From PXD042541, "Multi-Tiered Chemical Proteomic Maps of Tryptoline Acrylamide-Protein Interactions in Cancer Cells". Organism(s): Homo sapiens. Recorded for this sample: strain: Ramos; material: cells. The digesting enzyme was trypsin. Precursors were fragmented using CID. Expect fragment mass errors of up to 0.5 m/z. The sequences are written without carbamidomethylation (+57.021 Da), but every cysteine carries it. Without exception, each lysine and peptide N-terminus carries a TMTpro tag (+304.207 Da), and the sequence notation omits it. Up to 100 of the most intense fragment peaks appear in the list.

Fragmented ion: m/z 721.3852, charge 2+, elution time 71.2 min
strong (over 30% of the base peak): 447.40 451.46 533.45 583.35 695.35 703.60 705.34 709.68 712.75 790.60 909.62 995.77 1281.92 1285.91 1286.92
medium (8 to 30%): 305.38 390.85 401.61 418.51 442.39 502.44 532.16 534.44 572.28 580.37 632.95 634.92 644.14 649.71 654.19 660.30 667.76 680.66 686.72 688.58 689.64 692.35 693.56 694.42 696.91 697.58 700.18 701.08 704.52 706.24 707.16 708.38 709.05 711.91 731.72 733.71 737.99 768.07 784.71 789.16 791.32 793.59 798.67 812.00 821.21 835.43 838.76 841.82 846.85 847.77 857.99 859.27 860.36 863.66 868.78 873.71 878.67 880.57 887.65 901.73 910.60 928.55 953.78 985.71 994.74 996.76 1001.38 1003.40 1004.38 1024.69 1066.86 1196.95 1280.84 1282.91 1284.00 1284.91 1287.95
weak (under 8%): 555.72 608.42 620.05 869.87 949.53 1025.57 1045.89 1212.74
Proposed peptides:
- LDFLSDANSR (prob. 98%)
Formula: C56[13C]7H101N15[15N]2O21
Bond coverage: 7 of 9
Protein's organism: Homo sapiens
Marked peaks:
447.40	y4
909.62	y8
1024.69	y9
418.51	b1
533.45	b2
680.66	b3
793.59	b4
880.57	b5
995.77	b6
1066.86	b7
712.75	p-H2O 2+
534.44	b2 M+1
910.60	y8 M+1
996.76	b6 M+1
1025.57	y9 M+1